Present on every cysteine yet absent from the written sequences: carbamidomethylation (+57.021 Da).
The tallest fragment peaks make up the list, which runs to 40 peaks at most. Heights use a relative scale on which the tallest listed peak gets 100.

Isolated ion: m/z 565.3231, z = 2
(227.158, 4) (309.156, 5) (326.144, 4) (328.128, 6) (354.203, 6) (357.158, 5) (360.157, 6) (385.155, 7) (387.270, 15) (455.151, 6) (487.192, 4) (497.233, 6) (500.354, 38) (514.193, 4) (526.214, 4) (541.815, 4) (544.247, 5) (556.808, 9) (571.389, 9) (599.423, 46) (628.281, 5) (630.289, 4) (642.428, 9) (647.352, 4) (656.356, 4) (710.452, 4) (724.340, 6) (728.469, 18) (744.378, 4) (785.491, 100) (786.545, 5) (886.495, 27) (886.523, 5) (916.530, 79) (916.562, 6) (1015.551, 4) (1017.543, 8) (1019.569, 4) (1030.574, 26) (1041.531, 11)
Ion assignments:
m/z 387.270: y3 +LVR
m/z 500.354: y4 +L
m/z 599.423: y5 +V
m/z 728.469: y6 +E
m/z 785.491: y7 +G
m/z 916.530: y8 +M
m/z 1030.574: y9 +N
m/z 630.289: b6
m/z 710.452: y6-H2O
m/z 328.128: b3-NH3
m/z 385.155: b4-NH3
m/z 514.193: b5-NH3
m/z 556.808: precursor-NH3++
Peptide: VNMGEVLLVR
Assignment confidence: 99%
Mods: none
Molecular formula: C49H88N14O14S
Theoretical neutral mass: 1128.6325 Da
Error: -0.8 ppm
Bond coverage: 7 of 9
Organism: Homo sapiens
Neutral mass: 1128.632 Da
Specificity: one end was not made by the enzyme
Order taken from the database: L8-R10

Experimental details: Organism: Homo sapiens. Sample conditions: strain: FreeStyle 293-F; material: cells; treatment: glucagon (1-29); dose: 1 µM; time: 10 min. The proteins had been digested by trypsin.